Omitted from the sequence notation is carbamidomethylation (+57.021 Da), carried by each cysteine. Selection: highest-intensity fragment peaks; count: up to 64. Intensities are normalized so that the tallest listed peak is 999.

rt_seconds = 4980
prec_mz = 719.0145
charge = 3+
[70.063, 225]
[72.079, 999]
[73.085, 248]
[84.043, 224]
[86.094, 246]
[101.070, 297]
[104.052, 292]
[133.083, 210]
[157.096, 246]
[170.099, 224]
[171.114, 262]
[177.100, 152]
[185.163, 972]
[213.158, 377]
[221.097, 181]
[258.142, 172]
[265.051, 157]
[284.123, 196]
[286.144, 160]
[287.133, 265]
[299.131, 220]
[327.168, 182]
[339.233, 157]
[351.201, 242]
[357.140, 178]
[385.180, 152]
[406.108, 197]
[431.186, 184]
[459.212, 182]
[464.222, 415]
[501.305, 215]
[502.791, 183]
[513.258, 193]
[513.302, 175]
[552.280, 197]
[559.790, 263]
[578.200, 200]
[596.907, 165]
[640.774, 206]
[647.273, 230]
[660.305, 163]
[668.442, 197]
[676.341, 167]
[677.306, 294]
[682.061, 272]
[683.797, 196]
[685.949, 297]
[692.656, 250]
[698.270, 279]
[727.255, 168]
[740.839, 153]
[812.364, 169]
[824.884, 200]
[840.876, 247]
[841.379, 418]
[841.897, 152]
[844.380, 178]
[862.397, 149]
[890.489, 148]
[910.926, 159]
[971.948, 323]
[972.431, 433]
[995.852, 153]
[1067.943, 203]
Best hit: VIFDPAVQYMEASHSEFGK (confidence 60%)
Annotated peaks:
351.201  y3
862.397  y8
840.876  y15 2+
971.948  y17 2+
213.158  b2
844.380  y8-H2O
185.163  a2
284.123  int(DPA)
431.186  int(FDPA)
70.063  imm. P
72.079  imm. V
84.043  imm. E-H2O
86.094  imm. L/I
101.070  imm. Q
104.052  imm. M
841.379  y15 2+ isotope

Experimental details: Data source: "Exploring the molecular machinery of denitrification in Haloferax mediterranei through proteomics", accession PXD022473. The sample derives from Haloferax mediterranei ATCC 33500. Experimental condition: strain: R-4 (ATCC 33500); material: membrane fraction (detergent micelles); genotype: wild type; treatment: anaerobic with 50 mM nitrate (denitrifying); time: 6 days anaerobic incubation; medium: 20% salt water with 0.5% yeast extract; extract: Triton X-100 solubilised membrane proteins; method: reversed-phase peptide LC, positive ESI QTOF, Auto MS/MS. Peptides were produced with trypsin as the protease. Spectra were acquired by CID fragmentation.